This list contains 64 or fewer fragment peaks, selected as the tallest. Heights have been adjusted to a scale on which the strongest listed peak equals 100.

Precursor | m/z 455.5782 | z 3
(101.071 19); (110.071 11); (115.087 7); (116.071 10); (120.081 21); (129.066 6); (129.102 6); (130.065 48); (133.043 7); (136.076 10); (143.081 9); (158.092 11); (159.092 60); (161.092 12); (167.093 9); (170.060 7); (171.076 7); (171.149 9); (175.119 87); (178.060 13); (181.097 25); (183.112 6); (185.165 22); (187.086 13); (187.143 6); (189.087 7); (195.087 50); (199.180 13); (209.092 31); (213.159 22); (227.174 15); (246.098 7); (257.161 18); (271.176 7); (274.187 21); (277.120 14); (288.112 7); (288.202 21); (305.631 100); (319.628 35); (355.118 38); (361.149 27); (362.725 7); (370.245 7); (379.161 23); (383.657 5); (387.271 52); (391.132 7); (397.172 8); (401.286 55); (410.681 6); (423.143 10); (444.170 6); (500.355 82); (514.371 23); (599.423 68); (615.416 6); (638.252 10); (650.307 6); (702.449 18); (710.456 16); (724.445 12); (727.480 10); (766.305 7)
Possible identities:
- GHC(cam)PWQVLLVR - confident
Mods: carbamidomethylation on C3; Elemental formula: C62H97N19O14S; Precursor mass error: -4.1 ppm; Share of listed intensity explained: 54%; Precursor neutral mass: 1363.713 Da
Labelled peaks:
- 101.07: immonium Q
- 110.07: immonium H
- 133.04: immonium C(cam)
- 158.09: y1-NH3
- 159.09: immonium W
- 167.09: a2
- 175.12: y1
- 178.06: b3 2+
- 185.17: VL-CO internal
- 195.09: b2
- 199.18: LL-CO internal
- 213.16: VL internal
- 227.17: LL internal
- 257.16: y2-NH3
- 274.19: y2
- 319.63: b5 2+
- 355.12: b3
- 370.25: y3-NH3
- 383.66: b6 2+
- 387.27: y3
- 444.17: C(cam)PW internal
- 500.36: y4
- 599.42: y5
- 638.25: b5
- 710.46: y6-NH3
- 727.48: y6
- 766.31: b6

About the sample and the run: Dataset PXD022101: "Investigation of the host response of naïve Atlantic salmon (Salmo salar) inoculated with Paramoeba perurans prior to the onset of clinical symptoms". Organism(s): Salmo salar. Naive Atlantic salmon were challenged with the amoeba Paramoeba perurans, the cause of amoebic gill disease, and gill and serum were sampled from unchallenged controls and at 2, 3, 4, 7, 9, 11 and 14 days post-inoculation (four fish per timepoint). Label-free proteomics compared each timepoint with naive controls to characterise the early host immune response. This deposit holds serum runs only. Experimental condition: material: blood serum. enzyme=trypsin. Peptides were fragmented with HCD and the spectra were recorded on Q Exactive.